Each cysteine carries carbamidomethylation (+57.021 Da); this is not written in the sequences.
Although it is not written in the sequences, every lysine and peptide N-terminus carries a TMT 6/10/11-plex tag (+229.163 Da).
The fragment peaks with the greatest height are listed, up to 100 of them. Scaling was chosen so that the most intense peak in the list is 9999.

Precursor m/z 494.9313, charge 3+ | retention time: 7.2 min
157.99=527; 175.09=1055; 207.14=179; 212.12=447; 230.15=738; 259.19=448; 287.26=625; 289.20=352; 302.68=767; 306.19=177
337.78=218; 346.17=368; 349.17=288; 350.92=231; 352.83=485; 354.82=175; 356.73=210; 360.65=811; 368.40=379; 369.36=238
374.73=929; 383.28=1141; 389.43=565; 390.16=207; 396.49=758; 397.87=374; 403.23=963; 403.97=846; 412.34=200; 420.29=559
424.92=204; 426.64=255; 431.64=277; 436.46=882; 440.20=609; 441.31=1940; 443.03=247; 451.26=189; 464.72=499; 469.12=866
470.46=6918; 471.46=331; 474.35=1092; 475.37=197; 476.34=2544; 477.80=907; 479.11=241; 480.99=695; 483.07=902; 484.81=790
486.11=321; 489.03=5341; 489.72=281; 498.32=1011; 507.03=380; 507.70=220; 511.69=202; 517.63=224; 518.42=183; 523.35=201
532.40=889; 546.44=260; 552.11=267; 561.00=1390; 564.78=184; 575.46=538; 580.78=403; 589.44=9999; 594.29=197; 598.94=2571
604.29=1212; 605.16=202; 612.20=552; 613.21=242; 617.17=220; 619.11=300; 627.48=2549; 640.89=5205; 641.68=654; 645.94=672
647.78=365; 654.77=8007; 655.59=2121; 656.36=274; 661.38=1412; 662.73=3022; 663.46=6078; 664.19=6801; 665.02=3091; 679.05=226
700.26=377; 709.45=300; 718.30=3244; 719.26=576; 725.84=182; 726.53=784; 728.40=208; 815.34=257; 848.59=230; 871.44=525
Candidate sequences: {"GPGGPR[+14.0157]GGPSGGMR": "probable"}
PTMs: methylation on R6
Chemical formula: C58[13C]4H104N21[15N]O18S
Organism: Mus musculus
Stretches of unproven order: P2-G3, P5-R6, P9-S10
Peak annotations: y1 at 175.09; a1 at 259.19; b1 at 287.26; y2 at 306.19; b6(2+) at 383.28; y4 at 420.29; b3 at 441.31; b4 at 498.32; b10(2+) at 532.40; b11(2+) at 561.00; b12(2+) at 589.44; y13(2+) at 598.94; y6 at 604.29; y6 M+1 at 605.16; b13(2+) at 654.77; y7 at 661.38; y8 at 718.30; y8 M+1 at 719.26

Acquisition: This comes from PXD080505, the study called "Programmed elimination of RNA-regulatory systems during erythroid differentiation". The study's record names Homo sapiens and Mus musculus. Proteins were cut into peptides with trypsin. Fragmentation technique: CID. Fragment masses are of low resolution, good to about 0.5 m/z.